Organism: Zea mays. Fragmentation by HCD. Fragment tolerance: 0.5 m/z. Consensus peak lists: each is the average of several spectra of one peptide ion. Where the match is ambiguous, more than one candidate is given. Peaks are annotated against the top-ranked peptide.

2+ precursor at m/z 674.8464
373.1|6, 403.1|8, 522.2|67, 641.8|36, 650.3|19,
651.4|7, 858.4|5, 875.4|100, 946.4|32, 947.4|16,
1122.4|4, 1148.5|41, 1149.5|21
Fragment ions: y4 522.2, y5 +K 650.3, y7 +PQ 875.4, y8 +A 946.4, y10 +SD 1148.5, b4 403.1, y7-NH3 858.4, y5 13C 651.4, y8 13C 947.4, y10 13C 1149.5
Likeliest peptide: SISDAPQKPSYR (prob. 0.90)
Mods: none
Backbone bonds with an ion: 5 of 11